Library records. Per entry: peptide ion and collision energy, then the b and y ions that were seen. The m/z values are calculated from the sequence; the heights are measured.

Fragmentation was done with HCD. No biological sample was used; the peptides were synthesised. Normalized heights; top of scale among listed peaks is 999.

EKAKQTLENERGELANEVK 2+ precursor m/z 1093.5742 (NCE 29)
246.181 / 61 y2
329.182 / 87 b3
375.224 / 44 y3
457.277 / 87 b4
489.267 / 111 y4
560.304 / 102 y5
585.336 / 113 b5
673.388 / 89 y6
799.467 / 71 b7
849.444 / 56 b15^2
859.452 / 55 y8
906.466 / 78 b16^2
928.510 / 63 b8
929.487 / 225 y16^2
965.005 / 256 y17^2
970.987 / 704 b17^2
1020.521 / 999 b18^2
1029.053 / 253 y18^2
1258.639 / 100 y11
1387.681 / 95 y12
1500.765 / 56 y13
1601.813 / 97 y14
1729.871 / 79 y15

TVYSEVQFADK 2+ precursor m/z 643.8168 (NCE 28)
147.113 / 26 y1
201.123 / 481 b2
262.140 / 50 y2
333.177 / 63 y3
364.187 / 49 b3
418.711 / 3 y7^2
451.219 / 26 b4
480.245 / 159 y4
543.759 / 77 y9^2
580.261 / 13 b5
593.293 / 2 y10^2
608.304 / 140 y5
679.330 / 5 b6
707.372 / 174 y6
807.388 / 8 b7
836.415 / 188 y7
923.447 / 445 y8
1086.510 / 999 y9
1185.579 / 11 y10

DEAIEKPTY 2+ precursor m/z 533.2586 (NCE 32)
182.081 / 110 y1
245.077 / 999 b2
283.129 / 96 y2
316.114 / 418 b3
375.705 / 17 y6^2
380.182 / 670 y3
411.224 / 5 y7^2
429.198 / 26 b4
508.277 / 210 y4
558.241 / 8 b5
637.319 / 276 y5
750.403 / 150 y6
783.388 / 8 b7
821.440 / 206 y7
884.436 / 11 b8

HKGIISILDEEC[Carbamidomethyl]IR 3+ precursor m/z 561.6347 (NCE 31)
175.119 / 111 y1
266.161 / 50 b2
275.179 / 12 b5^2
288.203 / 38 y2
318.695 / 49 b6^2
323.183 / 17 b3
375.237 / 151 b7^2
411.177 / 17 y6^2
431.779 / 21 b8^2
436.267 / 67 b4
448.234 / 142 y3
467.719 / 39 y7^2
489.293 / 61 b9^2
549.351 / 126 b5
553.814 / 10 b10^2
577.276 / 276 y4
636.383 / 265 b6
698.350 / 10 b12^2
706.319 / 372 y5
749.467 / 315 b7
821.346 / 999 y6
862.551 / 30 b8
934.430 / 446 y7
977.578 / 19 b9
1047.514 / 28 y8
1106.620 / 7 b10
1134.546 / 32 y9

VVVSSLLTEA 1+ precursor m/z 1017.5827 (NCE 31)
199.144 / 999 b2
298.213 / 665 b3
320.145 / 340 y3
385.245 / 388 b4
585.361 / 776 b6
799.492 / 205 b8

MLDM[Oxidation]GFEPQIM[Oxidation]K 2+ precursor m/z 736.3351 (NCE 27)
147.113 / 93 y1
245.132 / 188 b2
294.148 / 317 y2
360.159 / 292 b3
407.232 / 164 y3
507.194 / 94 b4
535.291 / 31 y4
556.759 / 73 y9^2
564.216 / 37 b5
614.273 / 108 y10^2
632.344 / 999 y5
670.815 / 80 y11^2
711.284 / 76 b6
761.386 / 249 y6
840.327 / 188 b7
908.455 / 141 y7
965.476 / 468 y8
1065.438 / 46 b9
1112.511 / 125 y9
1178.522 / 35 b10
1227.538 / 224 y10